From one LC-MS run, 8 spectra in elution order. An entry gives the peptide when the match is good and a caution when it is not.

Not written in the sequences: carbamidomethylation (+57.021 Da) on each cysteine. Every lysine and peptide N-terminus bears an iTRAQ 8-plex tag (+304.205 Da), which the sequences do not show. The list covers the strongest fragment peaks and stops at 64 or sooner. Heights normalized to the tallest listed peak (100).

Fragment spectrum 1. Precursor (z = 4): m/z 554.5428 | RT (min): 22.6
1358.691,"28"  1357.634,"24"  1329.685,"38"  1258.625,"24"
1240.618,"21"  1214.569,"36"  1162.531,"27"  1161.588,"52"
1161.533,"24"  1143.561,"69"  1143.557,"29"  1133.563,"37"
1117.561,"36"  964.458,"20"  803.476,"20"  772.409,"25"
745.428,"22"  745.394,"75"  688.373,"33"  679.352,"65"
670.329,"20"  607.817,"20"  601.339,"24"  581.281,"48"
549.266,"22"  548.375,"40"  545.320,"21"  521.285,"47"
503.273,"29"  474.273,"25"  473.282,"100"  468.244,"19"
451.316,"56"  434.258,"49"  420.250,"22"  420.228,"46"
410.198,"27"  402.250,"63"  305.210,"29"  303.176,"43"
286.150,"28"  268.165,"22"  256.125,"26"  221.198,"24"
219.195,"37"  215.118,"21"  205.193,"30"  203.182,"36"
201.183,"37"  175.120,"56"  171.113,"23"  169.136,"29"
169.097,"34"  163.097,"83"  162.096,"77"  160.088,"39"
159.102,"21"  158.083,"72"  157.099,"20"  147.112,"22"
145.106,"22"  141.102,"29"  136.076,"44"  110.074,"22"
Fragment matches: 175.120 y1, 474.273 y4, 745.394 y6, 1258.625 y11-H2O
Peptide: TGDIFTTETSIDREGLR [0.55]

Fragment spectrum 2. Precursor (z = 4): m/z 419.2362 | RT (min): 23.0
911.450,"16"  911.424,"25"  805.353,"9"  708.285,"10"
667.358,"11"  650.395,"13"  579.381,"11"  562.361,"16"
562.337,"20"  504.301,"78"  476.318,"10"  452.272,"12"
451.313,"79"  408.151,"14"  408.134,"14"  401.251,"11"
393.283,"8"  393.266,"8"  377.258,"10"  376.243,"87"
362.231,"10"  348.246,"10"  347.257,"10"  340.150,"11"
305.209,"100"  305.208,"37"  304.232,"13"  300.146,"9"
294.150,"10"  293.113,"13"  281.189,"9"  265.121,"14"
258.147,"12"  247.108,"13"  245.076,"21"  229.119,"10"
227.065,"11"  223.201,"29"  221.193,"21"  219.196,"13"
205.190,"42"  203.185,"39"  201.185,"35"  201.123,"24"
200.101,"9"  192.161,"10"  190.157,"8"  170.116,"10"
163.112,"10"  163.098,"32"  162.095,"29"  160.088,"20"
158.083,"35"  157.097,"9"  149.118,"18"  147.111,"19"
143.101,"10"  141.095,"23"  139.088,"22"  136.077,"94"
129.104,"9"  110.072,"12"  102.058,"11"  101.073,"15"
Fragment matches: 136.077 imm(Y), 305.209 intact tag, 348.246 a1, 376.243 b1, 408.134 int YED, 451.313 y1, 476.318 a2, 504.301 b2, 562.361 y2-NH3, 579.381 y2, 650.395 y3, 667.358 b3, 911.450 b5
Peptide: AQYEDIAQK [0.99]
Modifications: only the fixed ones
Order not shown by the fragments: E4-D5

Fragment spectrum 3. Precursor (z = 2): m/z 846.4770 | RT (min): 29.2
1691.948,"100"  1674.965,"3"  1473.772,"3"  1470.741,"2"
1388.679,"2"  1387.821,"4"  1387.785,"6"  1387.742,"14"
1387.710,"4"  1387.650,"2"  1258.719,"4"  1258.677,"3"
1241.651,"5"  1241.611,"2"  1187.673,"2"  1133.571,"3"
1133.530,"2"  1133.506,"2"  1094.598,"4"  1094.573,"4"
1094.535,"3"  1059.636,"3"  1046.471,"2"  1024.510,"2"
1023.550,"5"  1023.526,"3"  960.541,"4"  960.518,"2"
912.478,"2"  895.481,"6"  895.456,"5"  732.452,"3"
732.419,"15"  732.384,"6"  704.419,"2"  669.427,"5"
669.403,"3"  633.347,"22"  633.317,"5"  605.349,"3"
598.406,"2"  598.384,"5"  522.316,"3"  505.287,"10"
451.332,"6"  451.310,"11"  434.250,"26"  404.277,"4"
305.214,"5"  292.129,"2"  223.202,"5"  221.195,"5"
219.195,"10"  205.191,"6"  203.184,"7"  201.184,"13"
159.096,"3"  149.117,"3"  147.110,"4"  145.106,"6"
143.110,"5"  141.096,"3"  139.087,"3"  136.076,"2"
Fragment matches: 136.076 imm(Y), 305.214 intact tag, 434.250 b1, 451.310 y1, 505.287 b2, 598.384 y2, 605.349 a3, 633.347 b3, 669.427 y3, 704.419 a4, 732.419 b4, 895.481 b5, 960.541 y5, 1023.550 b6, 1094.573 b7, 1187.673 y7, 1241.651 b8, 1258.719 y8, 1691.948 p
Peptide: EAQVYQAFK [0.99]
Modifications: only the fixed ones
Order not shown by the fragments: none

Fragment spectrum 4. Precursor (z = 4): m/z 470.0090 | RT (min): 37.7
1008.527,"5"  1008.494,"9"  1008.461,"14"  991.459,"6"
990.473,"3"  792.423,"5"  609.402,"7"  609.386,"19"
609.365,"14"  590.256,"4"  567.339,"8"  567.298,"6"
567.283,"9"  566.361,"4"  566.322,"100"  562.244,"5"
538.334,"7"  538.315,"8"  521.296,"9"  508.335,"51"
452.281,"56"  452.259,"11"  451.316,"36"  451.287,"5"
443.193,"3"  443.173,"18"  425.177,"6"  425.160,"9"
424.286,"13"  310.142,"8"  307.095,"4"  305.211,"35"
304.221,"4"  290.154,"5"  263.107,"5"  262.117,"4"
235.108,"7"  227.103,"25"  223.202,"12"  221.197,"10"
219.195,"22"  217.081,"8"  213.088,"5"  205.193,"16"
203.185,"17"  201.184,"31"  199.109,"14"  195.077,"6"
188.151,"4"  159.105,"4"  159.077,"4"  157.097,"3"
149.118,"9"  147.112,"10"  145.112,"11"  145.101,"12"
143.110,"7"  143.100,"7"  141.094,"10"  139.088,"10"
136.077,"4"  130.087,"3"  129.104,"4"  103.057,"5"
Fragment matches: 305.211 intact tag, 424.286 a1, 443.173 int PETD, 451.316 y1, 452.281 b1, 508.335 y2, 538.334 a2, 566.322 b2, 609.386 y3, 792.423 b4, 990.473 b6-H2O, 991.459 b6-NH3, 1008.494 b6
Peptide: FNPETDFLTGK [0.99]
Modifications: only the fixed ones
Order not shown by the fragments: P3-E4, T5-D6, F7-L8

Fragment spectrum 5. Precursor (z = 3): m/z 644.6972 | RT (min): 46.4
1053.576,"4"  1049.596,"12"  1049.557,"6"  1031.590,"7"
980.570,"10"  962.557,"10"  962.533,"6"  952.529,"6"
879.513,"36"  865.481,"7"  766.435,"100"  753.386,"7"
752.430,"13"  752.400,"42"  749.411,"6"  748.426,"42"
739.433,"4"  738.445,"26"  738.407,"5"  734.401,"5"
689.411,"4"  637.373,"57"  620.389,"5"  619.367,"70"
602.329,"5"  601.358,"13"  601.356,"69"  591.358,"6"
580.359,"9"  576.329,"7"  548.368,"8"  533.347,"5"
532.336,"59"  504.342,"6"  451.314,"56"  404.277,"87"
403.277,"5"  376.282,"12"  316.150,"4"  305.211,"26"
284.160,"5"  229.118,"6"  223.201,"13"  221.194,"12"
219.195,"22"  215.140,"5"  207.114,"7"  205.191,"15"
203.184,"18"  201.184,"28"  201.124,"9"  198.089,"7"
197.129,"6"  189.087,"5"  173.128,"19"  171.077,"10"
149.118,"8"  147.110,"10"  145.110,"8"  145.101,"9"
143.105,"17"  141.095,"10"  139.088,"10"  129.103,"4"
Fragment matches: 173.128 int SL-CO, 189.087 int TS, 197.129 int LT-H2O, 201.124 int SL, 215.140 int LT, 229.118 int LD, 305.211 intact tag, 316.150 int SLD, 376.282 a1, 404.277 b1, 451.314 y1, 504.342 a2, 532.336 b2, 580.359 y2, 601.358 b3-H2O, 602.329 b3-NH3, 619.367 b3, 637.373 y3, 734.401 y4-H2O, 738.445 a4, 748.426 b4-H2O, 749.411 b4-NH3, 752.400 y4, 766.435 b4, 865.481 y5, 879.513 b5, 952.529 y6, 962.557 b6-H2O, 980.570 b6, 1049.596 b7-H2O, 1053.576 y7
Peptide: VQSFLTSLDGEK [0.99]
Modifications: only the fixed ones
Order not shown by the fragments: none

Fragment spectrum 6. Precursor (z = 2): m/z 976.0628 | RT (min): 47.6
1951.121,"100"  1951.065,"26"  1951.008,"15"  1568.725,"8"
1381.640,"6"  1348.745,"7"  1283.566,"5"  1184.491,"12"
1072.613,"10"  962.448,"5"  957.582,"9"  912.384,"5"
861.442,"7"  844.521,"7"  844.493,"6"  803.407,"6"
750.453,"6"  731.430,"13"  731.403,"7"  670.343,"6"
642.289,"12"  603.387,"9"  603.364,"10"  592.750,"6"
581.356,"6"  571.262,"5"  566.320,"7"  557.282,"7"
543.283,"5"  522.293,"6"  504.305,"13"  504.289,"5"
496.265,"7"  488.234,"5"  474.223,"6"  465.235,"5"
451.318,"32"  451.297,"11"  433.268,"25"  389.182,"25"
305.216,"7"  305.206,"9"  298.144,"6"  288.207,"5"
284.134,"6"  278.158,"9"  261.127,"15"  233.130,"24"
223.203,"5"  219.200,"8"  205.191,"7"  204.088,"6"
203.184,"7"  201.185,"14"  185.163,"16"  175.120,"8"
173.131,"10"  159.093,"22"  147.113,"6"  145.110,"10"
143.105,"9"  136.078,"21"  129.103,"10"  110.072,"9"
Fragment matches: 433.268 b1, 451.318 y1, 504.305 b2, 603.387 b3, 731.430 b4, 750.453 y4, 844.521 b5, 957.582 b6, 1072.613 b7, 1348.745 y9, 1951.121 p
Peptide: QAVQILDELADK [0.99]
Modifications: only the fixed ones
Order not shown by the fragments: L9-D11

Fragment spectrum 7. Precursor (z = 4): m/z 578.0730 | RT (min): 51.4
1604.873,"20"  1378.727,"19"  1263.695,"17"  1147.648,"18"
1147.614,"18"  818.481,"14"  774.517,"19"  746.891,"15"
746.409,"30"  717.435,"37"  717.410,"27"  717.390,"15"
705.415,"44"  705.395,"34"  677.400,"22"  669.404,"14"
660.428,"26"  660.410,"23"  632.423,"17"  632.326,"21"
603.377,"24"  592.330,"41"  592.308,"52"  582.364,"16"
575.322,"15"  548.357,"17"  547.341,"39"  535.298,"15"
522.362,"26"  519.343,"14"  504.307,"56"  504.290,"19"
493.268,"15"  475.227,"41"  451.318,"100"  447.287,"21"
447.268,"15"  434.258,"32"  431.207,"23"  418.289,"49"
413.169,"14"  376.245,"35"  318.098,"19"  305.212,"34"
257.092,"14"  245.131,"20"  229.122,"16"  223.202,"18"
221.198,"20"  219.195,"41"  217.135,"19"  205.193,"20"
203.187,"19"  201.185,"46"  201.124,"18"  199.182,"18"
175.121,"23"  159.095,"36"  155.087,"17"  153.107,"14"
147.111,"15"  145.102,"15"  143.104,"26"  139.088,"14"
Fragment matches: 175.121 y1, 434.258 b1, 535.298 b2, 592.330 b3, 632.326 y5-NH3, 705.415 b4, 746.409 y13(2+), 1263.695 y11, 1378.727 y12, 1604.873 y14
Peptide: ETGLLLDDSLVSLFGNRR [0.90]
Modifications: only the fixed ones
Order not shown by the fragments: D8-R17

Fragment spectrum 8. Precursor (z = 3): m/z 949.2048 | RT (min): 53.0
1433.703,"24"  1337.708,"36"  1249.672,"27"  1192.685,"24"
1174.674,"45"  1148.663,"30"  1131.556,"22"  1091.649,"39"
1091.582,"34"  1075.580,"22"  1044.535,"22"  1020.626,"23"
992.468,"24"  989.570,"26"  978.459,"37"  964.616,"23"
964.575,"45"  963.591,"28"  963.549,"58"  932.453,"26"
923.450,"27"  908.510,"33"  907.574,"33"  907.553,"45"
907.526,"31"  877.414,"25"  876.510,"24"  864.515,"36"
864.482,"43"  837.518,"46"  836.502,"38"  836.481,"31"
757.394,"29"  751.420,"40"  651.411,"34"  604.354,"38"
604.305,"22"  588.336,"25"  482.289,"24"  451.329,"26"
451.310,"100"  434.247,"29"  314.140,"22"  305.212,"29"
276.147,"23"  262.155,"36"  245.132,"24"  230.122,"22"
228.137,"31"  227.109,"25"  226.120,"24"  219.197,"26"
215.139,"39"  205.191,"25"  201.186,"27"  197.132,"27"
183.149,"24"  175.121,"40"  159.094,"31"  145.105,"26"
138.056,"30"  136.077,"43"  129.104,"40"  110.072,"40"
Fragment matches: 136.077 imm(Y), 305.212 intact tag, 434.247 b1, 451.310 y1, 604.354 b3, 751.420 b4, 836.502 y5, 864.515 b5, 907.553 y6, 963.591 b6, 1020.626 y7, 1091.649 b7, 1148.663 y8, 1174.674 b8-H2O, 1192.685 b8, 1337.708 b9-H2O
Peptide: EGLFLVQTYSGVVQLAGQSLK [0.99]
Modifications: only the fixed ones
Order not shown by the fragments: G2-L3, Y9-V13, G17-L20

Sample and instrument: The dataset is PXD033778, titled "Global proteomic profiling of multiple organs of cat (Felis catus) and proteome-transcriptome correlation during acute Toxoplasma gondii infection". The sample originates from Felis catus. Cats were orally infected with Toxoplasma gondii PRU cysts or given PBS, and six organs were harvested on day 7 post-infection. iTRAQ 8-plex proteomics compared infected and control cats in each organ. Experimental condition: time: 7 days post-infection. Enzyme used for proteolysis: trypsin. Run on TripleTOF 5600.